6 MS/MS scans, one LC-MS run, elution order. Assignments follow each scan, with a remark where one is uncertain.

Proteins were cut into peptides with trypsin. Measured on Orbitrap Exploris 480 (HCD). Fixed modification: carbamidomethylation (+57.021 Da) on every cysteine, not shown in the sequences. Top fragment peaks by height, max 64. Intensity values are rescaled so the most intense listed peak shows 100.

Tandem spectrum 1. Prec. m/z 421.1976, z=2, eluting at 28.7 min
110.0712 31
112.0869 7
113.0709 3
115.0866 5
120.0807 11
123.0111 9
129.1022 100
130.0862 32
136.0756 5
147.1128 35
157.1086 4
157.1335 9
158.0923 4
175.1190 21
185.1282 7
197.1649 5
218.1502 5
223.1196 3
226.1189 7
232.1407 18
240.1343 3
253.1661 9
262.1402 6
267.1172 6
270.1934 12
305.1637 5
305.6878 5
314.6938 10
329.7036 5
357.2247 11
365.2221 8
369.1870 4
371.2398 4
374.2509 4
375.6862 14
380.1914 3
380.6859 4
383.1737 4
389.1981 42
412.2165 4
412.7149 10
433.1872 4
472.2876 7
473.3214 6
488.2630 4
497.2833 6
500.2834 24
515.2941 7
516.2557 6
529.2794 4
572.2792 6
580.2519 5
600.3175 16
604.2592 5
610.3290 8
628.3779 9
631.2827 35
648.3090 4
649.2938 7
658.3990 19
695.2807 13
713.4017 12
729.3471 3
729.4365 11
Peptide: no reliable match
Measured neutral mass: 840.381 Da

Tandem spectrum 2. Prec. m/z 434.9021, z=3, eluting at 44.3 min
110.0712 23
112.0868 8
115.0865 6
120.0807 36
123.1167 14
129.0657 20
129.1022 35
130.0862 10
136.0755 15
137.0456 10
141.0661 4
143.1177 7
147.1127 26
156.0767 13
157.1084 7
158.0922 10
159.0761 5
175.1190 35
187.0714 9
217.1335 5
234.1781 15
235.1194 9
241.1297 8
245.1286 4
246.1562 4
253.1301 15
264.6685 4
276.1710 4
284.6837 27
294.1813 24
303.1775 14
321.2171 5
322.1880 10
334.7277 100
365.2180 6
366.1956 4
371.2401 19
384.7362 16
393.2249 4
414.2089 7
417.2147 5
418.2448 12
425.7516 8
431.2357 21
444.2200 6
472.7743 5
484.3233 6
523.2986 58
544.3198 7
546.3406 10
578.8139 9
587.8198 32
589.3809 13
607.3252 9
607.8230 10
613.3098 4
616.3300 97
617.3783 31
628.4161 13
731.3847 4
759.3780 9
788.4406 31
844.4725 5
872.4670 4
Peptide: AGETRPFLQGAR - 99%
Measured neutral mass: 1301.684 Da
Marked peaks:
175.1190,y1
246.1562,y2
303.1775,y3
431.2357,y4
544.3198,y5
788.4406,y7
472.7743,y8++
523.2986,y9++
587.8198,y10++
616.3300,y11++
129.0657,b2
759.3780,b7
872.4670,b8
157.1084,y1-H2O
158.0922,y1-NH3
414.2089,y4-NH3
578.8139,y10-H2O++
607.3252,y11-H2O++
607.8230,y11-NH3++
731.3847,a7
844.4725,a8
159.0761,int. GE-CO
187.0714,int. GE
217.1335,int. PF-CO
245.1286,int. PF
444.2200,int. GETR
112.0868,imm(R-NH3)
120.0807,imm(F)

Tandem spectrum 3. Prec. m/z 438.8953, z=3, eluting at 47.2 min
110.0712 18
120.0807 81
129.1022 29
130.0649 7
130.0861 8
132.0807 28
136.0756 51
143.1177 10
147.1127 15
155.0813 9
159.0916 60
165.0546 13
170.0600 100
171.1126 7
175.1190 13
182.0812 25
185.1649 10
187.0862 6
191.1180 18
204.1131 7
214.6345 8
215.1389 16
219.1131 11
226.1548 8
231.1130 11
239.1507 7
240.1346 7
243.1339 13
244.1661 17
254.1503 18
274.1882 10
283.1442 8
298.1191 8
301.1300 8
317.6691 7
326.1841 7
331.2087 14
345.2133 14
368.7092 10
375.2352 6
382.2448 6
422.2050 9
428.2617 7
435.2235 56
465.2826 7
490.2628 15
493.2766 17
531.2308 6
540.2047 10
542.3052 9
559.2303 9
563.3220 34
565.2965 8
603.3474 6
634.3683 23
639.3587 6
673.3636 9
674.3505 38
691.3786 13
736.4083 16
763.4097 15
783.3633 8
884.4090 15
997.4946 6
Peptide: FAVITGHEDPTK - 85%; else something else - 15%
Measured neutral mass: 1313.664 Da
Marked peaks:
147.1127,y1
345.2133,y3
783.3633,y7
884.4090,y8
997.4946,y9
219.1131,b2
129.1022,y1-H2O
130.0861,y1-NH3
191.1180,a2
110.0712,imm(H)
120.0807,imm(F)

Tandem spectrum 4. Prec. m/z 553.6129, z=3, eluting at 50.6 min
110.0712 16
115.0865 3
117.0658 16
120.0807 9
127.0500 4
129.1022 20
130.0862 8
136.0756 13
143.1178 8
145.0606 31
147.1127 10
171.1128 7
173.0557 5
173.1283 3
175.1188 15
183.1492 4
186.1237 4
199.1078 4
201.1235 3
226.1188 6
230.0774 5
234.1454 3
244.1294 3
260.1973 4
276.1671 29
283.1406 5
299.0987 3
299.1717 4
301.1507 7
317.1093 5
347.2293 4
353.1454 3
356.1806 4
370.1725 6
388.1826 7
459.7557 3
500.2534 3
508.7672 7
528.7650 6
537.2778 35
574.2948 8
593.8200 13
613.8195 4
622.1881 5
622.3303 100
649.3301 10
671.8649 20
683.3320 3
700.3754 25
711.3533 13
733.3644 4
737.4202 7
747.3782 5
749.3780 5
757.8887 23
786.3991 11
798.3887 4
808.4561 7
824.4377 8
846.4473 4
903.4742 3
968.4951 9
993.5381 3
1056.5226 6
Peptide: SGN[+0.9840]GVGLGPNRPFETR - 99%
Measured neutral mass: 1657.817 Da
Marked peaks:
175.1188,y1
276.1671,y2
649.3301,y5
508.7672,y8++
537.2778,y9++
593.8200,y10++
622.3303,y11++
671.8649,y12++
700.3754,y13++
757.8887,y14++
786.3991,y15++
145.0606,b2
317.1093,b4
388.1826,y3-NH3
500.2534,y8-NH3++
1056.5226,y9-NH3
528.7650,y9-NH3++
613.8195,y11-NH3++
749.3780,y14-NH3++
127.0500,b2-H2O
299.0987,b4-H2O
683.3320,b14-H2O++
117.0658,a2
143.1178,int. GL-CO
171.1128,int. GL
173.0557,int. GN[+0.9840]
230.0774,int. GN[+0.9840]G
120.0807,imm(F)

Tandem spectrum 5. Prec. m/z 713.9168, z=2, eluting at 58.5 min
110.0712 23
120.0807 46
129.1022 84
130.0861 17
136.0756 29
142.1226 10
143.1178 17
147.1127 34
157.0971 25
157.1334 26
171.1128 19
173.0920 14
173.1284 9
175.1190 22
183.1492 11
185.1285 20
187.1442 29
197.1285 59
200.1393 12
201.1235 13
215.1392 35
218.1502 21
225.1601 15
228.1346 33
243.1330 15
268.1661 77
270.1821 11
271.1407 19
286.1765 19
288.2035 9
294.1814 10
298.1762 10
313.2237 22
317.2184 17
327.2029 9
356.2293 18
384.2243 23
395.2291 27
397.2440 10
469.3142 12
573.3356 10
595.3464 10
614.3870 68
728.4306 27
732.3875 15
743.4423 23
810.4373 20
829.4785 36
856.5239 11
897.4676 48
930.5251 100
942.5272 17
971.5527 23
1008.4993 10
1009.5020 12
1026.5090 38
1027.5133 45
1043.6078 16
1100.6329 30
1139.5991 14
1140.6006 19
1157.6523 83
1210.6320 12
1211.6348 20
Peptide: GVIGGITTNPSLVAK - 99%
Measured neutral mass: 1425.819 Da
Marked peaks:
147.1127,y1
218.1502,y2
317.2184,y3
614.3870,y6
728.4306,y7
829.4785,y8
930.5251,y9
1043.6078,y10
1100.6329,y11
1157.6523,y12
157.0971,b2
270.1821,b3
327.2029,b4
384.2243,b5
130.0861,y1-NH3
200.1393,y2-H2O
201.1235,y2-NH3
129.1022,a2
356.2293,a5
228.1346,int. IGG
298.1762,int. PSL
397.2440,int. PSLV

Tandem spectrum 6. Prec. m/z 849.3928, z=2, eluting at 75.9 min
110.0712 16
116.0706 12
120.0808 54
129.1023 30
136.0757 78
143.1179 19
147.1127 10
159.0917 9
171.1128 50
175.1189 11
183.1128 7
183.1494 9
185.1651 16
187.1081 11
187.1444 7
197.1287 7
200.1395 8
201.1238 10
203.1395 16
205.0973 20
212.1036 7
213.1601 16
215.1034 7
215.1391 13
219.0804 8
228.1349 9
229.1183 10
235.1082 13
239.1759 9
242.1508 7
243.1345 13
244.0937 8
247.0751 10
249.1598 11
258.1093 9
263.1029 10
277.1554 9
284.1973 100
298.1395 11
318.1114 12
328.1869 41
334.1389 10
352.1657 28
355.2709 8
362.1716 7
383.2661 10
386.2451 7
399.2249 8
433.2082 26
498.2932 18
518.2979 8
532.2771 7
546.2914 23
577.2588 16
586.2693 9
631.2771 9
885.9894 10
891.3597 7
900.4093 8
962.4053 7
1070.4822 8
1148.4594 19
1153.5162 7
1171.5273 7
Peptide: ELMQEMEAEGLAYLA - 75%; else something else - 25%
Measured neutral mass: 1696.771 Da
Marked peaks:
203.1395,y2
243.1345,b2
631.2771,b5
891.3597,b7
962.4053,b8
1148.4594,b10
215.1391,a2
136.0757,imm(Y)